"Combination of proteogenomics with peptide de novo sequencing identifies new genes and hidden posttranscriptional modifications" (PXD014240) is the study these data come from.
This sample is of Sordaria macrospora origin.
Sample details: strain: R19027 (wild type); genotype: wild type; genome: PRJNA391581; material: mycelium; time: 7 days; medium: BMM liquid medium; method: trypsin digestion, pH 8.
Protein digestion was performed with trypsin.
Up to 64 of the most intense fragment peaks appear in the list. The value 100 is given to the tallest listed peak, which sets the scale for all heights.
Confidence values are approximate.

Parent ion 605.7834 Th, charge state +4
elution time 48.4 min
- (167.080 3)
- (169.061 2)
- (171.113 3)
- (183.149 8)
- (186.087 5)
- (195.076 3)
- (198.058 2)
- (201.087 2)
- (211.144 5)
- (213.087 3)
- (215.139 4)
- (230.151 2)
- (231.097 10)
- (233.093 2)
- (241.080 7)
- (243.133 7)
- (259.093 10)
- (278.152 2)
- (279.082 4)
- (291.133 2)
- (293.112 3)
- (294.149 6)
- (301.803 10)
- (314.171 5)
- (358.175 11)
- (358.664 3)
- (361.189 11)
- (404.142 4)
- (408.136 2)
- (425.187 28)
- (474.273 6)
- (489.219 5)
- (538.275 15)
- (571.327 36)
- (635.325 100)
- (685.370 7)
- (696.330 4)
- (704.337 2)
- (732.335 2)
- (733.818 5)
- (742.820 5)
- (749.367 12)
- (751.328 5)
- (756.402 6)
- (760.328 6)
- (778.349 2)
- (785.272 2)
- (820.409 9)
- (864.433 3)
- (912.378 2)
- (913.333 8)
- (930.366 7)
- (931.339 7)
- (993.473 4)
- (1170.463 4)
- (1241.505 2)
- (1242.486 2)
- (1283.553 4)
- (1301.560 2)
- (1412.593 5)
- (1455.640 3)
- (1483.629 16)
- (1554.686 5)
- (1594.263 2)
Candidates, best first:
* EEYEDHQKELEAVANPIMM(+15.99)K (fair)
* EEYEDHQKELEAVANPIM(+15.99)MK (speculative)
The fragments leave the site open.
Protein: Heat shock protein 70 (SMACR_08900, A0A8S8ZGZ7); Precursor neutral mass: 2419.104 Da
Marked peaks for the leading candidate:
m/z 171.113: int. AV
m/z 183.149: int. PI-CO
m/z 186.087: int. AN
m/z 201.087: int. EA
m/z 211.144: int. PI
m/z 215.139: int. EL-CO
m/z 230.151: y2-CH4SO
m/z 231.097: a2
m/z 241.080: b2-H2O
m/z 243.133: int. EL
m/z 259.093: b2
m/z 279.082: int. MM(+15.99)
m/z 293.112: int. EY
m/z 294.149: y2
m/z 314.171: int. LEA
m/z 361.189: y3-CH4SO
m/z 404.142: b3-H2O
m/z 425.187: y3
m/z 474.273: y4-CH4SO
m/z 489.219: int. PIMM(+15.99)
m/z 538.275: y4
m/z 571.327: y5-CH4SO
m/z 635.325: y5
m/z 685.370: y6-CH4SO
m/z 732.335: y6-NH3
m/z 742.820: b12-NH3 2+
m/z 749.367: y6
m/z 751.328: b12 2+
m/z 785.272: b6-H2O
m/z 820.409: y7
m/z 913.333: b7-H2O
m/z 931.339: b7
m/z 1170.463: b9-H2O
m/z 1283.553: b10-H2O
m/z 1301.560: b10
m/z 1412.593: b11-H2O
m/z 1483.629: b12-H2O